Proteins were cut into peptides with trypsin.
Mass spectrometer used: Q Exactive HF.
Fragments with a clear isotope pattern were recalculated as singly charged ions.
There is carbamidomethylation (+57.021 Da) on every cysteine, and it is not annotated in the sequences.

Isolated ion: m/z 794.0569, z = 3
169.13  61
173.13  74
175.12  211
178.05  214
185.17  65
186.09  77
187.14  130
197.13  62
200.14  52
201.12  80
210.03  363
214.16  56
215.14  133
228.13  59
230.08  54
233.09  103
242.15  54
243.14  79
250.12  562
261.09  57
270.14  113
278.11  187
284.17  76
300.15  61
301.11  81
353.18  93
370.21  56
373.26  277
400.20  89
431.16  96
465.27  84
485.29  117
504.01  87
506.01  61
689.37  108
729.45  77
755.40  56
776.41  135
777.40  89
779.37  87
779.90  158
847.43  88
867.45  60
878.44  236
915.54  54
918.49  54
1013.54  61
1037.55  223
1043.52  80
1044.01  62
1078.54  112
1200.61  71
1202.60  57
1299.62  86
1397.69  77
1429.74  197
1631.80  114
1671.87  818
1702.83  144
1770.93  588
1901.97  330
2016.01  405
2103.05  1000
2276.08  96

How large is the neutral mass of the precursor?
Subtract 1.00728 from the m/z and multiply the result by 3: 2379.149 Da.

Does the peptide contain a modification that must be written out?
No, nothing to report.

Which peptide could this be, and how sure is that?
1. NYSNMVLELNASDDRGIDVVR (confidence 99%)

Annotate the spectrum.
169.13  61 [?]
173.13  74 [?]
175.12  211 [y1]
178.05  214 [?]
185.17  65 [?]
186.09  77 [internal-NA]
187.14  130 [?]
197.13  62 [?]
200.14  52 [internal-LN-CO]
201.12  80 [?]
210.03  363 [?]
214.16  56 [?]
215.14  133 [internal-LE-CO]
228.13  59 [internal-LN]
230.08  54 [?]
233.09  103 [?]
242.15  54 [?]
243.14  79 [internal-LE]
250.12  562 [a2]
261.09  57 [b2-NH3]
270.14  113 [?]
278.11  187 [b2]
284.17  76 [?]
300.15  61 [?]
301.11  81 [?]
353.18  93 [?]
370.21  56 [?]
373.26  277 [y3]
400.20  89 [?]
431.16  96 [?]
465.27  84 [y8²⁺]
485.29  117 [?]
504.01  87 [?]
506.01  61 [?]
689.37  108 [?]
729.45  77 [?]
755.40  56 [?]
776.41  135 [?]
777.40  89 [?]
779.37  87 [?]
779.90  158 [y14²⁺]
847.43  88 [?]
867.45  60 [?]
878.44  236 [?]
915.54  54 [?]
918.49  54 [?]
1013.54  61 [?]
1037.55  223 [?]
1043.52  80 [y19-NH3²⁺]
1044.01  62 [?]
1078.54  112 [?]
1200.61  71 [?]
1202.60  57 [y11]
1299.62  86 [y12-NH3]
1397.69  77 [?]
1429.74  197 [y13]
1631.80  114 [?]
1671.87  818 [y15]
1702.83  144 [?]
1770.93  588 [y16]
1901.97  330 [y17]
2016.01  405 [y18]
2103.05  1000 [y19]
2276.08  96 [?]

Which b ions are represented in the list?
b2.